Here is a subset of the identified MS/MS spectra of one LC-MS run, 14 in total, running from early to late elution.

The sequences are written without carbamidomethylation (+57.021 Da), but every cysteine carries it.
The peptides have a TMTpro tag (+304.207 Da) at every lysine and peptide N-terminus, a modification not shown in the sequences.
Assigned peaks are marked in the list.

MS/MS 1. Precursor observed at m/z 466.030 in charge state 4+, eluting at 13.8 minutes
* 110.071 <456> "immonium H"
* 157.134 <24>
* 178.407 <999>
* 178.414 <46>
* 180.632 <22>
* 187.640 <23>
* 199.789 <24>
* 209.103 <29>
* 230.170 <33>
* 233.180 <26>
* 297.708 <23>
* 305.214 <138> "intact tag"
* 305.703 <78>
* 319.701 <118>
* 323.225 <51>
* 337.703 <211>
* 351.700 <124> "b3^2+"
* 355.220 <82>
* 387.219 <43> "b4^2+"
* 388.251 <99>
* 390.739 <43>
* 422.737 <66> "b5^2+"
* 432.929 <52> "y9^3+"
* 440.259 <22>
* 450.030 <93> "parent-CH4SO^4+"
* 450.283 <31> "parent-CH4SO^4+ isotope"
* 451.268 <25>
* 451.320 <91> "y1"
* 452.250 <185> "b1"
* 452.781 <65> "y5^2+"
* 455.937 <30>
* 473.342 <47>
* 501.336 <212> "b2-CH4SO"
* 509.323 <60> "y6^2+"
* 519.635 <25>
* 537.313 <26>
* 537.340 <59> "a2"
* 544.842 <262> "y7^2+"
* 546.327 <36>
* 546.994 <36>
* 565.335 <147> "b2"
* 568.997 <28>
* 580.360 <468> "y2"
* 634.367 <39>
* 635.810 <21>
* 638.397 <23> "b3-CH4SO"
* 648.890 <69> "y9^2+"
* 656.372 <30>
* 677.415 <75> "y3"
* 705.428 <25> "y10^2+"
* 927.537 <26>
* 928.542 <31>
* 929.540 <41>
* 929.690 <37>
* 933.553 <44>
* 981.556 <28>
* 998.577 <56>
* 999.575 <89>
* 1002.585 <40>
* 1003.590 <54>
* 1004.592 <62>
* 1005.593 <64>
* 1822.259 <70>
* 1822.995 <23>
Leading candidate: M(+15.99)LHAAIARPEK
Posterior probability: 0.99

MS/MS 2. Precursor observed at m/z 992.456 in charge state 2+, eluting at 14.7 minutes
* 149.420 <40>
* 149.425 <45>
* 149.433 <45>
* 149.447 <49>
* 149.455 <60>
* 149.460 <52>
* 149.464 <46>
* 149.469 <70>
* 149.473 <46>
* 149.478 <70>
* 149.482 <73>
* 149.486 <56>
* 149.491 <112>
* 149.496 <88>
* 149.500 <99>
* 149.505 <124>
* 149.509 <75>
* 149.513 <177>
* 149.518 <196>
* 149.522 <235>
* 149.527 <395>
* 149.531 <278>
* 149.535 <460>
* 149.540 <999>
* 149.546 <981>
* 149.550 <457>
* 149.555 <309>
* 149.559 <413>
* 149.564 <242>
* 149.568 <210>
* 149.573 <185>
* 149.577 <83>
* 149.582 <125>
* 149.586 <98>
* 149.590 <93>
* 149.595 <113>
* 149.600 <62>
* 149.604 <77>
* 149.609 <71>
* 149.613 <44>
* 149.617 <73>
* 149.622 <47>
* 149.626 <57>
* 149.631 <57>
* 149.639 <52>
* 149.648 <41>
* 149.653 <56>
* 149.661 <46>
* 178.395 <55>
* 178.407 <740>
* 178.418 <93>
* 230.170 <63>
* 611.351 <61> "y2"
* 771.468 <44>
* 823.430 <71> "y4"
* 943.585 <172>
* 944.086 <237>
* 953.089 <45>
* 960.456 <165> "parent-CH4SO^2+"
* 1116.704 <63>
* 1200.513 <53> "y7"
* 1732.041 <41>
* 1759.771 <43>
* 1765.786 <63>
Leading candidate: M(+15.99)AFNGCCPDCK
Posterior probability: 0.90

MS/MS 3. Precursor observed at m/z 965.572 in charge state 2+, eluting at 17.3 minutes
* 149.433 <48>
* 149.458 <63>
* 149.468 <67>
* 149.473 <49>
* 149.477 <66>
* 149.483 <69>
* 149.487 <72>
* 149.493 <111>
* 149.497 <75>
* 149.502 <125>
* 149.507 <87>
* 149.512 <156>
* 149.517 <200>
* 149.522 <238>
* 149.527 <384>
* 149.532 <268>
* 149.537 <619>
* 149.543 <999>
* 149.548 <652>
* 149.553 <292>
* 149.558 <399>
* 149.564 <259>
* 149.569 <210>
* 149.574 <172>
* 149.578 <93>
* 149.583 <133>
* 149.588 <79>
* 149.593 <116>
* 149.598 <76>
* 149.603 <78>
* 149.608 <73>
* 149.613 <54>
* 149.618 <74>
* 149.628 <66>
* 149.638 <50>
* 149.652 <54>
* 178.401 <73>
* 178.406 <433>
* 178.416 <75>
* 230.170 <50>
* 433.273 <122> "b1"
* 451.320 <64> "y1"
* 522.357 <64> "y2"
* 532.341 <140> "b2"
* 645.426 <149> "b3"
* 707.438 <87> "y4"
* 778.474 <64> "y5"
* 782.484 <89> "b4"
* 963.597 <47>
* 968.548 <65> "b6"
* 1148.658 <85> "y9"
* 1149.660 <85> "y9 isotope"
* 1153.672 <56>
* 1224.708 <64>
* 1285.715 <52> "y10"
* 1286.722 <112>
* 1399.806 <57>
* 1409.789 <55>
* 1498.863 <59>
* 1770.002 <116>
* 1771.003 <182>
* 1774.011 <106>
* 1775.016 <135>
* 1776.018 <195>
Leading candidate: QVLHGEALAGQAK
Posterior probability: 0.90

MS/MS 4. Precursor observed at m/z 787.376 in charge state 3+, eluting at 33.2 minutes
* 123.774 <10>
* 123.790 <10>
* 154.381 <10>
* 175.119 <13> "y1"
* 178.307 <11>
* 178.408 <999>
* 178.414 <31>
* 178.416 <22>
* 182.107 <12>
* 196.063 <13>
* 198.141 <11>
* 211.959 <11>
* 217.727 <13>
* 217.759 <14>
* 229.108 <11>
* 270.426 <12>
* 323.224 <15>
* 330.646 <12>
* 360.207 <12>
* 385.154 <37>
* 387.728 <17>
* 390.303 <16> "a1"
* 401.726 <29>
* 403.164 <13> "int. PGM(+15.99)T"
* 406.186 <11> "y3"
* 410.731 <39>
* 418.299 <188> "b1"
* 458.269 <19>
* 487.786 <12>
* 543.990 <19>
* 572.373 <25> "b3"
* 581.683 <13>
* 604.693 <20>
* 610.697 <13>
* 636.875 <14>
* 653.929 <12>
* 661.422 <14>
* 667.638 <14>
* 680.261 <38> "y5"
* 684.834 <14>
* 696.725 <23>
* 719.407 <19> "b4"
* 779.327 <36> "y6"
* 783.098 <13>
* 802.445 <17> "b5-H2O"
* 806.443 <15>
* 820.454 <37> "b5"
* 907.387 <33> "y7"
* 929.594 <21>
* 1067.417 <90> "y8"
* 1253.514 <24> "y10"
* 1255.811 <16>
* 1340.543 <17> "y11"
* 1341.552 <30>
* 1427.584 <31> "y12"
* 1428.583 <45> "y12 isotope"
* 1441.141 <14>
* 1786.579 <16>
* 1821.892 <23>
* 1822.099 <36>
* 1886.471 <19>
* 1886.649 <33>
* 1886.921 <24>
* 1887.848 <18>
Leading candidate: IPGM(+15.99)TLSSSVCQVNCCAR
Posterior probability: 0.99

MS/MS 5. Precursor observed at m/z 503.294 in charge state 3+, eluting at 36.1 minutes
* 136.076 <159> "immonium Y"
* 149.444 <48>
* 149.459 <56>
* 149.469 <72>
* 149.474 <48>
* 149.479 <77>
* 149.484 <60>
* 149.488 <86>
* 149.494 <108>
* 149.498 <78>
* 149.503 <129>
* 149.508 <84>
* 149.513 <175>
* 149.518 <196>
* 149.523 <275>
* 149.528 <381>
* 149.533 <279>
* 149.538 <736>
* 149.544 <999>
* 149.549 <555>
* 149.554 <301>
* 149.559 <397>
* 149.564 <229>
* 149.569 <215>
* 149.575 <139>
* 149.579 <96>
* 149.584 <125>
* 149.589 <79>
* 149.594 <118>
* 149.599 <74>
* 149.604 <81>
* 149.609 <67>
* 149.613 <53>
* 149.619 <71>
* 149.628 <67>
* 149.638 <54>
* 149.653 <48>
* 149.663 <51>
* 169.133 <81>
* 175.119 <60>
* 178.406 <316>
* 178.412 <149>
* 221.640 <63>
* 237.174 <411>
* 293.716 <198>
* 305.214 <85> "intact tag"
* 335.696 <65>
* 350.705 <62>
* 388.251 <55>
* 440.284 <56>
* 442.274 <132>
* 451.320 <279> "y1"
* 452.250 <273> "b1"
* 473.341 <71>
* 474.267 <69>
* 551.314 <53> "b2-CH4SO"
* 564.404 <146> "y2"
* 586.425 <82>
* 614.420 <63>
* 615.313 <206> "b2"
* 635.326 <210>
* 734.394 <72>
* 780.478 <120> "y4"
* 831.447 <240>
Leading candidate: M(+15.99)YISELK
Posterior probability: 0.90

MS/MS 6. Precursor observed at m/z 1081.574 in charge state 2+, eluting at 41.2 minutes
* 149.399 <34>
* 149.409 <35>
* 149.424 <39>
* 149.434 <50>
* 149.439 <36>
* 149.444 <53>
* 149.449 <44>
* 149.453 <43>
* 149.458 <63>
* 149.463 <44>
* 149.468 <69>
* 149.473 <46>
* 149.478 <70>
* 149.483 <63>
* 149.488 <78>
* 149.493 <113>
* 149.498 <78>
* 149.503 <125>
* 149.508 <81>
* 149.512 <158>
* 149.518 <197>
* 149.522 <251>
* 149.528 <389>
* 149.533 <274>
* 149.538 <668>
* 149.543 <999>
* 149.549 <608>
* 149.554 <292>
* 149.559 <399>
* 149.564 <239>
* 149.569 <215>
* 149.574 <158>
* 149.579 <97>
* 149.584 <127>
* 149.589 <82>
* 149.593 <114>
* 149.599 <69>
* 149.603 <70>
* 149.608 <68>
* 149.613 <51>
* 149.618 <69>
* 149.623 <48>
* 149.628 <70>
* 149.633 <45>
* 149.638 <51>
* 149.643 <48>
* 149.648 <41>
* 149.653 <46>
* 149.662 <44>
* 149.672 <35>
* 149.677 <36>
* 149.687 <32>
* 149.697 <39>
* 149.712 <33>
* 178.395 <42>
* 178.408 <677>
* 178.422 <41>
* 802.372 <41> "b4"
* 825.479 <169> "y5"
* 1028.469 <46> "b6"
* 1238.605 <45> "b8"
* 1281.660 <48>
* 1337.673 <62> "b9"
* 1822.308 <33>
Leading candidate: YSSCPEPIVPGGYK
Posterior probability: 0.90

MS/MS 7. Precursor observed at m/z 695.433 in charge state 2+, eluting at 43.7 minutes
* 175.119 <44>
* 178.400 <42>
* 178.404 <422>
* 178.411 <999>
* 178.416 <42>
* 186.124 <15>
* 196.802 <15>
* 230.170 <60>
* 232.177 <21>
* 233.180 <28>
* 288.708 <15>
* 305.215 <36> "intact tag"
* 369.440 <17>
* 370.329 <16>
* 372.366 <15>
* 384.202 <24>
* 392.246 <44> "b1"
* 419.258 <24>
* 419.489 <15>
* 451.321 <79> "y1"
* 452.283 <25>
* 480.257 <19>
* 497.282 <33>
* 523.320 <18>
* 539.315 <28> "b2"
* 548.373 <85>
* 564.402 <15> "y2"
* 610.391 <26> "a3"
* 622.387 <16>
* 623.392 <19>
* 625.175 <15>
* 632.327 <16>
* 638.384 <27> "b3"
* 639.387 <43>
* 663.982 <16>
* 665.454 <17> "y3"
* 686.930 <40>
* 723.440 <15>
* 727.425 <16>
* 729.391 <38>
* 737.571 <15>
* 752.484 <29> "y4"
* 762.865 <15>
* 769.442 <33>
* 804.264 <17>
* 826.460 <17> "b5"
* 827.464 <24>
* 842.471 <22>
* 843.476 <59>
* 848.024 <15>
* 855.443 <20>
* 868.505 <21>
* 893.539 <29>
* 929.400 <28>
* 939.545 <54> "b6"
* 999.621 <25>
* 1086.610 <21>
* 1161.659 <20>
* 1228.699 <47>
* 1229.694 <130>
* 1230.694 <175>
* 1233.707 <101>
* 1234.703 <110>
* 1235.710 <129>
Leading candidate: SFVSTLK
Posterior probability: 0.90

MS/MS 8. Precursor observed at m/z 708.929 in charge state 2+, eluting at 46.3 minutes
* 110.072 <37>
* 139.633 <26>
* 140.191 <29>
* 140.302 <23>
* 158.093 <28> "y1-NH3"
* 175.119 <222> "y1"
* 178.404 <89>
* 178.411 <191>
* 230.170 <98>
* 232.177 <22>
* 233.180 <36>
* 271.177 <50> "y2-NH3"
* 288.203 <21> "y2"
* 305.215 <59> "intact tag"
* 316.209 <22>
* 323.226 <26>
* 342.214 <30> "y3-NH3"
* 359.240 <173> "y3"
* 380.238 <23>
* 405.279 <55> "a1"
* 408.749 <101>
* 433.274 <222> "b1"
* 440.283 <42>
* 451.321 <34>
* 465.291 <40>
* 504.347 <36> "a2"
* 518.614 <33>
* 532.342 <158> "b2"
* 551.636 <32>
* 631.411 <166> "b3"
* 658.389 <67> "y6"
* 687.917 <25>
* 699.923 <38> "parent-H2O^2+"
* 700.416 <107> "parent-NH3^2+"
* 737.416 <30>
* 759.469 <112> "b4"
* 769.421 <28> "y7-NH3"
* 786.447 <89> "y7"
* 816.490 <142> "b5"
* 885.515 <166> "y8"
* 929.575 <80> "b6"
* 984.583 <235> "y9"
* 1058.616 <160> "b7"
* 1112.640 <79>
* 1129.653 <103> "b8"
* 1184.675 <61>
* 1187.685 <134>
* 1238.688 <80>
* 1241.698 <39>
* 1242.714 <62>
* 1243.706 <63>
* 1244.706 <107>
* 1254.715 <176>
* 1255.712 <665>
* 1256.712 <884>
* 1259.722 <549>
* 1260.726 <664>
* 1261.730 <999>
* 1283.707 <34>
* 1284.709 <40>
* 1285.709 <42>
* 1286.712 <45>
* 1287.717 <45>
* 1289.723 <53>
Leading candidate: QVVQGLEALR
Posterior probability: 0.99

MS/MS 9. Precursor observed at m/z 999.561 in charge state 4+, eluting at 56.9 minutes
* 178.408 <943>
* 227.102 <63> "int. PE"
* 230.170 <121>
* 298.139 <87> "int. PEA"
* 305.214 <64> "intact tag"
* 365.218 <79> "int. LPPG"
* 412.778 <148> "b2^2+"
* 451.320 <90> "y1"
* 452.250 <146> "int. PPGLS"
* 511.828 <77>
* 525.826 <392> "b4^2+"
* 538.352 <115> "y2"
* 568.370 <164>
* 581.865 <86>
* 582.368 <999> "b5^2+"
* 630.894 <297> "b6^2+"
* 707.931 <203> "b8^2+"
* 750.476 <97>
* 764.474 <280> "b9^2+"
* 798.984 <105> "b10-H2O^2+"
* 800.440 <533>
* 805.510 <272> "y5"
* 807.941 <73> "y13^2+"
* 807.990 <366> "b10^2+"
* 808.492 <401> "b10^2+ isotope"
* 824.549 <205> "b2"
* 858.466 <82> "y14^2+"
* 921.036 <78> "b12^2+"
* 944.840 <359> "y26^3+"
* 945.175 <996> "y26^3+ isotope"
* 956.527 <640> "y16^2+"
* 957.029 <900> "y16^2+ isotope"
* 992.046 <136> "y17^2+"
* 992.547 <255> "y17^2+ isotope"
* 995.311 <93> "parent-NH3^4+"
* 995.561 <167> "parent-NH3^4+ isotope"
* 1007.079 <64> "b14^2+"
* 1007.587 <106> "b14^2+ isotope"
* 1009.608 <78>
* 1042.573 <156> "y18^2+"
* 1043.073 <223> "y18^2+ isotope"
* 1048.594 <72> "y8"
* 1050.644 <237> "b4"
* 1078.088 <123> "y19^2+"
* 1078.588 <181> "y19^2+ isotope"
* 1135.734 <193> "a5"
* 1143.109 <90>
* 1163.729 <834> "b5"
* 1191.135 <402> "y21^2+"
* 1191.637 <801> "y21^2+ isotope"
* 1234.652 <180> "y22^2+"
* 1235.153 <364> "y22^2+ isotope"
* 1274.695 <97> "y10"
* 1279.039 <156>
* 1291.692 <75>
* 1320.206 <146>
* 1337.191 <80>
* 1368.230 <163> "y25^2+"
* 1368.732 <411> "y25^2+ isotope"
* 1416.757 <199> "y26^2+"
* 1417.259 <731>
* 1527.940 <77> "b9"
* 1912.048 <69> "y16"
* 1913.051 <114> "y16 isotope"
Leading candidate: SKPELPPGLSPEATAPVTPSRPEGGEPGLSK
Posterior probability: 0.99

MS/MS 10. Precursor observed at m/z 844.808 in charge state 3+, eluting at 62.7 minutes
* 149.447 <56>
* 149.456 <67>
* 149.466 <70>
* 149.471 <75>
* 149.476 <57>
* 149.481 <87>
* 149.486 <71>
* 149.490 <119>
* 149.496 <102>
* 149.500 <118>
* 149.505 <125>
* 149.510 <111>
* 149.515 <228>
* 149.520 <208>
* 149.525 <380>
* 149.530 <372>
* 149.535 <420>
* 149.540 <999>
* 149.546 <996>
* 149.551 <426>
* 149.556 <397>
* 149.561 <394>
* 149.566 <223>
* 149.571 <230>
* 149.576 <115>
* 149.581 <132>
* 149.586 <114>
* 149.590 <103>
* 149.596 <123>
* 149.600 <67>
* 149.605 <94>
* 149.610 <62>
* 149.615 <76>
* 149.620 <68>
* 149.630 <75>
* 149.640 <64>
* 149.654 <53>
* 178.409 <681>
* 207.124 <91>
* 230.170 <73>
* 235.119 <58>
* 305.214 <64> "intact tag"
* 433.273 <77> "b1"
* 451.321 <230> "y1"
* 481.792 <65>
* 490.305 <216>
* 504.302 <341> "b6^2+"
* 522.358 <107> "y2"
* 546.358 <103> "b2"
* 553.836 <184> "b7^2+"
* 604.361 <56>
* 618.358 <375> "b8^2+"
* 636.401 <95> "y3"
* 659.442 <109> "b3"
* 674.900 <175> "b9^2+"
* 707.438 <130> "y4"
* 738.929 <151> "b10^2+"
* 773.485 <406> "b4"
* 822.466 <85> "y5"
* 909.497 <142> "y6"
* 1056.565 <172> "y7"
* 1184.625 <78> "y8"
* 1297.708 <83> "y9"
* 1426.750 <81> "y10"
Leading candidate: QLINPHVELQFSDANAK
Posterior probability: 0.99

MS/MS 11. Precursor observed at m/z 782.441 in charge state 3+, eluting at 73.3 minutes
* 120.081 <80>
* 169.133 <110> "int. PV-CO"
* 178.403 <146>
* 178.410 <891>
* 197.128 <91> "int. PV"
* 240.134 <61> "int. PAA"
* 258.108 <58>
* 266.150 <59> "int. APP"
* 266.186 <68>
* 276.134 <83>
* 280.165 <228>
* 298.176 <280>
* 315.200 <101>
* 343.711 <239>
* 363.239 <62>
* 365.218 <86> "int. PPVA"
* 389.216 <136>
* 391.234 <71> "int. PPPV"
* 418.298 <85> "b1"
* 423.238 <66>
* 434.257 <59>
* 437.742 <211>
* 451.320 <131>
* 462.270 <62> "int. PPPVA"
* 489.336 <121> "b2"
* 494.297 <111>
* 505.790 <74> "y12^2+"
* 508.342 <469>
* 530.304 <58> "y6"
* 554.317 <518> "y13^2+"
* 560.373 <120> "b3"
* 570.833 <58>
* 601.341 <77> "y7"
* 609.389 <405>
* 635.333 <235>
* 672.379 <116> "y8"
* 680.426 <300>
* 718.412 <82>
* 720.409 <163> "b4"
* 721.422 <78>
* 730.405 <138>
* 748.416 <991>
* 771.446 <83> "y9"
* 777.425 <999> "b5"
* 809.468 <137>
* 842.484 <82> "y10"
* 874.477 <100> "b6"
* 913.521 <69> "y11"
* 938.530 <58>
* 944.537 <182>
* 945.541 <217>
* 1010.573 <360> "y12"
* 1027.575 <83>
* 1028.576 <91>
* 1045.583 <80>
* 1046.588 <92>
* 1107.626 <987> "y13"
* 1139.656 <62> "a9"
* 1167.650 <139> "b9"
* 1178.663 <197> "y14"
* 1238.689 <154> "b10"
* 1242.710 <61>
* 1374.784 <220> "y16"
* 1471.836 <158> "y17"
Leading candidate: LAACGPPPVAPPAAVAAVAGGAR
Posterior probability: 0.99

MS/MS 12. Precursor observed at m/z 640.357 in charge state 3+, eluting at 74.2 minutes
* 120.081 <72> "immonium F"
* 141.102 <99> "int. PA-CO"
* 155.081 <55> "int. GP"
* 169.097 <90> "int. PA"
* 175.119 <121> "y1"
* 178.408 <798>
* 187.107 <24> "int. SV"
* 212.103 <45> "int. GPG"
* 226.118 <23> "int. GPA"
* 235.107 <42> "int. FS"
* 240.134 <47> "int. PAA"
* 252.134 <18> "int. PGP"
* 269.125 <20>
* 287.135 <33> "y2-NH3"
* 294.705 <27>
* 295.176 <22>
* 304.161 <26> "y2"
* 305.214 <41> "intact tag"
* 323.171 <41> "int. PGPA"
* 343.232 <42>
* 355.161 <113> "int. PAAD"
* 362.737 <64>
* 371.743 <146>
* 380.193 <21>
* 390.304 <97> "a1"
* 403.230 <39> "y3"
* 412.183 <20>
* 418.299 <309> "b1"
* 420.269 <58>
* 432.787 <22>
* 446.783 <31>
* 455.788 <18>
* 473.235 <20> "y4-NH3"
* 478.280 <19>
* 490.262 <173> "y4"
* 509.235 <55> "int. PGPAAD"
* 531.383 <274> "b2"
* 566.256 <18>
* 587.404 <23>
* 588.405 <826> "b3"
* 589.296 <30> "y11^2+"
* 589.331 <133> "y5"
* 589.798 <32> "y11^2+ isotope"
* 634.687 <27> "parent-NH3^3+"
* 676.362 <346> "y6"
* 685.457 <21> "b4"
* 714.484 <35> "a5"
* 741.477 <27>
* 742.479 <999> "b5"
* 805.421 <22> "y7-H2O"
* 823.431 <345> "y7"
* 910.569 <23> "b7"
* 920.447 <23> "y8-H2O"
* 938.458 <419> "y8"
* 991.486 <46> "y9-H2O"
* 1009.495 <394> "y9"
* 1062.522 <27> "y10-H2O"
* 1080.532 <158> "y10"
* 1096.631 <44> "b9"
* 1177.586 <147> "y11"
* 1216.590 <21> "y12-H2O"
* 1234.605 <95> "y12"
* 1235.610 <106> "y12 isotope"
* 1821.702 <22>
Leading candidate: LLGPGPAADFSVSVER
Posterior probability: 0.99

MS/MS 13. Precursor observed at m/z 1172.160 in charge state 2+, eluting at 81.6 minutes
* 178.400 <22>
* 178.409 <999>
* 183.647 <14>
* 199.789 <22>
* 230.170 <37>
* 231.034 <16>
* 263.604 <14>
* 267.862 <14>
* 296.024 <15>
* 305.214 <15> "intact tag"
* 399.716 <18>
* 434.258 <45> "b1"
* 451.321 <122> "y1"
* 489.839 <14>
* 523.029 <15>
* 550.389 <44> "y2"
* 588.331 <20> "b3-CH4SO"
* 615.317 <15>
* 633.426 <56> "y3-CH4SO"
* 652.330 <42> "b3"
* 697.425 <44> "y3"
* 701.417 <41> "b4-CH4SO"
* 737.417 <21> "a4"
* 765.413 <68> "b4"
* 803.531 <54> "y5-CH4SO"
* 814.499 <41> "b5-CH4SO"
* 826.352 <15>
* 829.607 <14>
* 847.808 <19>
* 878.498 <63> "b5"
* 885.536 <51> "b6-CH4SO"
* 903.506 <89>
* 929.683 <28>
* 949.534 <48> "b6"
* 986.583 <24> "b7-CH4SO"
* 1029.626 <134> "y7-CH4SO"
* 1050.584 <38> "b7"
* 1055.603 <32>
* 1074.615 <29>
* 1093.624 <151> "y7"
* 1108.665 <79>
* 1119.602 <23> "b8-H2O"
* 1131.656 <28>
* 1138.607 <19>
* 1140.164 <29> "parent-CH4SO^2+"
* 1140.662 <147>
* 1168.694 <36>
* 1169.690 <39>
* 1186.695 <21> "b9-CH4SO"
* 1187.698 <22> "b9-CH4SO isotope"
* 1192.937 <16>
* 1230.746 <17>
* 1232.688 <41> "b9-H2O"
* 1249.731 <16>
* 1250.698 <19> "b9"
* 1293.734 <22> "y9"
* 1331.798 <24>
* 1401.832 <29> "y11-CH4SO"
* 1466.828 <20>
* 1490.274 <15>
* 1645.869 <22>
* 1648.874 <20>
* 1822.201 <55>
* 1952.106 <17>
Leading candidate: EM(+15.99)ALLATSLPEGIM(+15.99)VK
Posterior probability: 0.99

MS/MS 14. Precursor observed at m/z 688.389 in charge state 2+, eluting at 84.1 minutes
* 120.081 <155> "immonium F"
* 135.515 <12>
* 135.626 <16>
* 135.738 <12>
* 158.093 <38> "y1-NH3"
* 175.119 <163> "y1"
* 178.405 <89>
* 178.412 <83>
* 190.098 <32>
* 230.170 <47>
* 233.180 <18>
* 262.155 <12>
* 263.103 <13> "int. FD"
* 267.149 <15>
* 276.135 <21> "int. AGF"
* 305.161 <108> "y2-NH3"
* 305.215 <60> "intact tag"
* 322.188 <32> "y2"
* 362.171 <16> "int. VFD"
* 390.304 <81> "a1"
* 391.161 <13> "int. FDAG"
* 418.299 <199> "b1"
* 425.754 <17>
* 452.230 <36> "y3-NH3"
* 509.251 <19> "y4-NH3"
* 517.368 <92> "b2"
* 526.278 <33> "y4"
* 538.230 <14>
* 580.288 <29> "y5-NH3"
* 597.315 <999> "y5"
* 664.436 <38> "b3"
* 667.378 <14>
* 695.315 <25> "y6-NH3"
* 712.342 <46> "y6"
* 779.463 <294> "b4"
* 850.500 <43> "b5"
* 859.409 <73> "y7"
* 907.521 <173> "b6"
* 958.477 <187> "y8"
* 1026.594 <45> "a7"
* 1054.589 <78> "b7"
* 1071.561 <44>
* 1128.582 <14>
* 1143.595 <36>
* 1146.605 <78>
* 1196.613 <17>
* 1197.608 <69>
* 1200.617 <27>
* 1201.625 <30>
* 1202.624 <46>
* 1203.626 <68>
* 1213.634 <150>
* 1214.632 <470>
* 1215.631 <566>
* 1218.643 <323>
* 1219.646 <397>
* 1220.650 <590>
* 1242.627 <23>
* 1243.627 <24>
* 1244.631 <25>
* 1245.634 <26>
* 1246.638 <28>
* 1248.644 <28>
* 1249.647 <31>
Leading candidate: IVFDAGFFR
Posterior probability: 0.99

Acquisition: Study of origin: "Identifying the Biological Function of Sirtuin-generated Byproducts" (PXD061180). The sample is from Homo sapiens. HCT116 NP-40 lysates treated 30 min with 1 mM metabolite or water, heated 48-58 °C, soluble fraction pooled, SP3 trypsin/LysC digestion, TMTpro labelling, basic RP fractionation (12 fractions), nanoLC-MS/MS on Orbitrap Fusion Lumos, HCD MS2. Recorded for this sample: strain: HCT116; material: cell lysate; extract: soluble fraction after 48-58 °C heat gradient; multiplexed treatments: water control, O-acetyl-ADP-ribose, ADP-ribose, nicotinamide, NAD, AMP (1 mM each). Enzymatic digestion was performed using trypsin. Run on Orbitrap Fusion Lumos, fragmented with HCD.